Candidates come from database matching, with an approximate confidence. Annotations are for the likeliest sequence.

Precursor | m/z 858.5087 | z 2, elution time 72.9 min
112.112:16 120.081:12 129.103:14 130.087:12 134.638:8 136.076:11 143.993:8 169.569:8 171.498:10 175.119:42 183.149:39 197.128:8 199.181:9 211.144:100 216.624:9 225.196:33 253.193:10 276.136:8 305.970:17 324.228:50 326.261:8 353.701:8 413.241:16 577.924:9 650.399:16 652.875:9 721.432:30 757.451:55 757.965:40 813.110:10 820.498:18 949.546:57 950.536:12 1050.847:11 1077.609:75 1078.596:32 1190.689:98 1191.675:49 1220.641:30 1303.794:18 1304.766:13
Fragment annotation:
y1 +R 175.12
y5 650.40
y6 +A 721.43
y7 +V 820.50
y8 +E 949.55
y9 +Q 1077.61
y10 +L 1190.69
y11 +I 1303.79
y13++ +PL 757.45
b4 413.24
int PL-CO 183.15
int PL 211.14
int PLI 324.23
imm. F 120.08
Best match: TTPLILQEVASFLKR [99%]
Mods: none; Precursor mass error: +2.7 ppm; Intensity explained: 60%; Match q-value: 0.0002; From protein: Arylsulfatase L (ARSL, P51690); Protein positions: 271-285; Species: Homo sapiens

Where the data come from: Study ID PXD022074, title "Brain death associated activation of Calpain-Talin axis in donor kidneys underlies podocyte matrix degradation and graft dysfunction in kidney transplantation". Source species: Homo sapiens. Conditions of this sample: run type: fraction series; material: kidney cortex biopsy, pooled; fraction: gel slice 11. Peptides were produced with trypsin as the protease. The spectra were recorded on Q Exactive HF.